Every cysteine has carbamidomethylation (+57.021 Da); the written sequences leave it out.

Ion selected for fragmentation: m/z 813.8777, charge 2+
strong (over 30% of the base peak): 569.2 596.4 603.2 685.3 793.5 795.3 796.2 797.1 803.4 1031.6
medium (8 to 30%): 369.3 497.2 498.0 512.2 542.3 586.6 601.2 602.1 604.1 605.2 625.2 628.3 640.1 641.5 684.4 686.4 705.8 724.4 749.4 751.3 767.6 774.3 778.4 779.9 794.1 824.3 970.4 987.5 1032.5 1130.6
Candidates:
#1 (+27.99)-NPEQVDLYQFM(+15.99)AK	0.85
Calculated monoisotopic mass: 1625.7396 Da
Share of listed intensity explained: 30%
Bond coverage: 6 of 12
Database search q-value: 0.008
Taxon: Homo sapiens
Residues whose order the peaks leave open: N1-E3, D6-L7, F10-K13
Ion assignments: {"b5": 596.4, "y6": 803.4, "y8": 1031.6, "y8 iso1": 1032.5, "y4": 512.2, "y9": 1130.6, "y5": 640.1, "b4": 497.2, "b8": 987.5, "b3": 369.3, "b8-NH3": 970.4, "b7": 824.3}

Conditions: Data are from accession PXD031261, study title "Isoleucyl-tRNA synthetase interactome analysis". The sample under study is from Homo sapiens. The sample: strain: HEK293T; material: cells; extract: anti-Flag affinity purification eluate, in-gel tryptic digest. The digestion used trypsin. MS2 spectra: CID, acquired on Orbitrap Fusion Lumos. Fragment masses are of low resolution, good to about 0.5 m/z.